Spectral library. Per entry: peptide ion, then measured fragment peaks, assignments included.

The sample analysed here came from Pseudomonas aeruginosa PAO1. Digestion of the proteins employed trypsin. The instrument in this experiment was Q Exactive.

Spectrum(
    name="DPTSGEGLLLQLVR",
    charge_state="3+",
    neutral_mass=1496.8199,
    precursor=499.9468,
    ms2=[(157.133, 12), (175.119, 69, "y1+"), (185.164, 9), (211.973, 10), (233.163, 12), (263.296, 11), (274.188, 12, "y2+"), (300.154, 11, "EGL internal"), (387.270, 56, "y3+"), (481.816, 45), (515.329, 100, "y4+"), (628.410, 76, "y5+"), (644.252, 44, "b7+"), (741.498, 24, "y6+"), (757.334, 50, "b8+")]
)
Chance of being right: 99%

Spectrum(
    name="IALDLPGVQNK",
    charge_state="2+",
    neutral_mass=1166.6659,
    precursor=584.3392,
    ms2=[(155.081, 3, "PG internal"), (157.133, 33, "a2+"), (159.091, 8), (169.097, 2), (175.119, 8), (183.112, 2), (185.128, 47, "b2+"), (185.144, 2), (185.164, 6), (187.070, 2), (199.180, 4), (201.123, 7, "LD-CO internal"), (213.161, 2), (225.195, 2), (226.154, 3), (228.134, 2, "VQ internal"), (229.118, 15, "LD internal"), (243.110, 2, "QN internal"), (248.159, 2), (253.190, 7), (254.150, 9, "PGV internal"), (261.155, 10, "y2+"), (271.174, 3), (273.149, 2), (283.142, 10), (298.137, 2), (300.155, 30, "ALD internal"), (302.096, 3), (314.210, 2), (321.679, 3, "y6++"), (337.151, 2), (342.201, 12, "LDL internal"), (354.174, 2), (359.193, 2), (367.231, 2, "LPGV internal"), (371.201, 11, "y3-H2O+"), (372.186, 12, "y3-NH3+"), (382.206, 16, "PGVQ internal"), (385.247, 2), (389.213, 12, "y3+"), (413.239, 25, "b4+"), (488.280, 3, "y4+"), (496.250, 3, "PGVQN internal"), (497.237, 3), (504.278, 2), (514.262, 3), (515.330, 3), (545.296, 22, "y5+"), (624.343, 2), (625.332, 11, "y6-NH3+"), (642.355, 100, "y6+"), (668.799, 3), (755.438, 19, "y7+"), (761.847, 3), (770.354, 13), (857.475, 11), (870.468, 20, "y8+"), (983.546, 18, "y9+"), (1054.581, 8, "y10+"), (1055.583, 9, "y10+ M+1")]
)
Chance of being right: 99%

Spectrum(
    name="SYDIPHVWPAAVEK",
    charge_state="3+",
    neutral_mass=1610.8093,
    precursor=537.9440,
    ms2=[(159.091, 2, "immonium W"), (160.075, 5), (166.061, 5), (169.097, 2, "PA internal"), (169.133, 1), (171.113, 1, "AV internal"), (175.119, 3), (178.086, 11), (183.113, 1), (185.092, 1), (187.144, 1), (201.123, 17, "DI-CO internal"), (207.123, 7, "PH-CO internal"), (209.139, 2, "HV-CO internal"), (223.107, 100, "a2+"), (229.118, 6, "DI internal"), (235.118, 39, "PH internal"), (235.141, 3), (237.134, 3, "HV internal"), (240.133, 10, "PAA internal"), (251.102, 8, "b2+"), (258.144, 10, "y2-H2O+"), (276.155, 7, "y2+"), (279.097, 2, "YD internal"), (311.209, 2), (334.187, 8, "PHV internal"), (339.202, 3, "PAAV internal"), (366.128, 5, "b3+"), (375.221, 2, "y3+"), (423.217, 2), (446.262, 2, "y4+"), (463.228, 2, "DIPH internal"), (468.245, 2, "PAAVE internal"), (485.301, 2), (515.914, 2), (518.781, 9, "y9++"), (520.264, 2, "PHVW internal"), (525.279, 3), (534.304, 2), (562.295, 5), (567.309, 16, "y10++"), (614.352, 21, "y6+"), (616.344, 2), (660.363, 2), (733.219, 2), (759.397, 2), (761.409, 2), (800.422, 19, "y7+"), (802.419, 2), (846.417, 2), (858.458, 2), (899.497, 13, "y8+"), (987.494, 2), (988.515, 2), (1133.621, 2, "y10+"), (1134.607, 2)]
)
Chance of being right: 99%

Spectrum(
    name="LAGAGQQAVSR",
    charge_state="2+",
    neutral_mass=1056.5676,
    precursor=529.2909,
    ms2=[(157.134, 30, "a2+"), (158.093, 4, "y1-NH3+"), (175.119, 19, "y1+"), (185.129, 23, "b2+"), (186.087, 8, "GQ internal"), (197.165, 14), (200.103, 5, "QA internal"), (203.114, 2), (211.145, 2), (214.192, 3), (224.175, 5), (225.160, 1), (242.150, 24, "b3+"), (242.186, 6), (245.125, 3, "y2-NH3+"), (246.156, 6), (257.125, 5, "QQ internal"), (262.151, 17, "y2+"), (269.125, 1), (285.192, 6, "a4+"), (297.119, 1), (299.171, 2, "QAV internal"), (313.188, 2, "b4+"), (314.146, 5, "GQQ internal"), (335.685, 2, "y6-H2O++"), (361.220, 11, "y3+"), (364.689, 4, "y7-NH3++"), (368.156, 1), (382.209, 1), (385.185, 4, "AGQQ internal"), (411.205, 1), (432.257, 25, "y4+"), (460.252, 10), (470.770, 4), (471.271, 4), (472.751, 2, "y10++"), (477.741, 2), (512.286, 2), (520.796, 4), (521.290, 8), (543.292, 4, "y5-NH3+"), (559.319, 3), (560.315, 30, "y5+"), (616.342, 14), (668.343, 3), (671.351, 4, "y6-NH3+"), (688.373, 11, "y6+"), (713.362, 2), (728.369, 4, "y7-NH3+"), (730.384, 11), (739.383, 3), (745.396, 48, "y7+"), (799.401, 4, "y8-NH3+"), (800.391, 7), (811.406, 1), (816.435, 12, "y8+"), (817.417, 100), (856.428, 4, "y9-NH3+"), (873.454, 68, "y9+"), (912.485, 1), (913.469, 3), (930.501, 37), (940.486, 3), (944.490, 25, "y10+")]
)
Chance of being right: 99%